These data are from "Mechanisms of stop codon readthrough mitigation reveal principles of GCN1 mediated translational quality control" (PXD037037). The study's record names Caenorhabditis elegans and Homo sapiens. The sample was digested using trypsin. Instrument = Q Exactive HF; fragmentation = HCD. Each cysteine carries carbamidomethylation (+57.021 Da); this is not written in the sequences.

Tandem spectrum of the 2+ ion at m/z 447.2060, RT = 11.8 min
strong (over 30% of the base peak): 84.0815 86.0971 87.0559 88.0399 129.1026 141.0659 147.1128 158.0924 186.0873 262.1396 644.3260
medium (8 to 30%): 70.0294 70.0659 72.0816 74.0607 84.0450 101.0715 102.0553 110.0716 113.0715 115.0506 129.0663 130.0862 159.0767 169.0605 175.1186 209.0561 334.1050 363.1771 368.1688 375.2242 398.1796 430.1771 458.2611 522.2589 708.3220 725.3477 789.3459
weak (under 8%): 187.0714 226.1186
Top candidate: NAGEM[Oxidation]IDK
ID confidence: 99%
Also possible: none
PTMs: oxidation on M5; Mass error: +1.6 ppm; Matched intensity: 75%; Source protein: F-ATPase gamma subunit (CELE_Y69A2AR.18, Q95XJ0); Protein's organism: Caenorhabditis elegans; Precursor neutral mass: 892.397 Da; Residues the ladder does not order: N1-A2, G3-E4
Peak assignments: 158.0924: a2, 88.0399: imm D, 87.0559: a1, 147.1128: y1, 129.1026: y1-18, 86.0971: imm L/I, 262.1396: y2, 644.3260: y6-64, 186.0873: b2, 84.0815: imm K-17, 130.0862: y1-17, 708.3220: y6, 375.2242: y3, 129.0663: AG internal, 334.1050: GEM[Oxidation] internal, 102.0553: imm E, 101.0715: AG-28 internal, 84.0450: imm E-18, 159.0767: GE-28 internal, 458.2611: y4-64, 522.2589: y4, 169.0605: b2-17, 187.0714: GE internal